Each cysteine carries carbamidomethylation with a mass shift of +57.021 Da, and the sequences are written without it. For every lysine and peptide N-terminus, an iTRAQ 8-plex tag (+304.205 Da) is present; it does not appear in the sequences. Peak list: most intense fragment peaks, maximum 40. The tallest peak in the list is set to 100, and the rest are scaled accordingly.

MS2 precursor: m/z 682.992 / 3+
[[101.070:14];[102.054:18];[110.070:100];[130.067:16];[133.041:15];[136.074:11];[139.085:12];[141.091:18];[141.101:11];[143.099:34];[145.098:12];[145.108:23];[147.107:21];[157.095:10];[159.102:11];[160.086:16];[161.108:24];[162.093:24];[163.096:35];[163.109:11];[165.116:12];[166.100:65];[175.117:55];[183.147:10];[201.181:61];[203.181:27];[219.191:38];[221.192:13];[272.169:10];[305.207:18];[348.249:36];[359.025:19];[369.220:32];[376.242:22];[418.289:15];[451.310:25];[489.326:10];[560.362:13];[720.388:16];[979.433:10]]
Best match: ALACIHEEEGPS(ph)PPR, probability 99%
Formula: C77[13C]7H136N24[15N]O30PS | Bond coverage: 7 of 14 | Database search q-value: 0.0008 | Measured neutral mass: 2045.954 Da | Residues whose order the peaks leave open: I5-S12
Fragment assignments: Imm-H = 110.070, y1 = 175.117, a1 = 348.249, y3 = 369.220, b1 = 376.242, Imm-E = 102.054, whole tag = 305.207, b4 = 720.388, Imm-C(cam) = 133.041, b3 = 560.362, b2 = 489.326, y9-98 = 979.433, y2 = 272.169

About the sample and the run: Sample origin: Drosophila melanogaster. Sample details: material: male reproductive system (testis, accessory gland, ejaculatory duct, ejaculatory bulb); extract: TiO2 phosphopeptide enrichment; mixed conditions: Wolbachia wMel-infected and uninfected males, 3 replicates each. Enzymatic digestion was performed using trypsin. Spectra were acquired by HCD fragmentation; the instrument was Q Exactive HF.